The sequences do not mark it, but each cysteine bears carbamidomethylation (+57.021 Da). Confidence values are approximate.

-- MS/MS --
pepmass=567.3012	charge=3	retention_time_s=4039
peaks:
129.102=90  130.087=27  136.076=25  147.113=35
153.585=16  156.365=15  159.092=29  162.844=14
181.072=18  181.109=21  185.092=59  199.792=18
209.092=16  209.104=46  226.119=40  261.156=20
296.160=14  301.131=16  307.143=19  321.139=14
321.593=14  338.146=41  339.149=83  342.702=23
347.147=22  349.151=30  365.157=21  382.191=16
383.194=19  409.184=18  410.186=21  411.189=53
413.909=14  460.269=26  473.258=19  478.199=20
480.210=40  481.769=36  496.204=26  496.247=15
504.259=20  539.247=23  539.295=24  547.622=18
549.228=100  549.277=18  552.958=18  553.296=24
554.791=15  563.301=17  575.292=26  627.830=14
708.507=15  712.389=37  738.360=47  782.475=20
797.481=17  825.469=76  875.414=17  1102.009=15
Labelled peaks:
147.113 → y1
261.156 → y2
504.259 → y4
575.292 → y5
738.360 → y6
875.414 → y7
181.072 → b1
712.389 → b5
825.469 → b6
481.769 → b7++
563.301 → b8++
129.102 → y1-H2O
130.087 → y1-NH3
473.258 → b7-NH3++
554.791 → b8-NH3++
797.481 → a6
136.076 → Imm-Y
159.092 → Imm-W
Potential peptides:
  (carb)-HVRYLIHYAGWNK (confidence 65%)

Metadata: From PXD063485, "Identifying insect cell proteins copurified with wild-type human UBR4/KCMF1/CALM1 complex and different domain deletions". The sample under study is from Trichoplusia ni. Sample details: strain: High Five cells; material: purified recombinant human UBR4/KCMF1/CALM1 complex with copurified insect proteins; extract: HisTrap affinity and size-exclusion purification. Proteolysis: trypsin. Spectra from Orbitrap Exploris 480, fragmentation method HCD.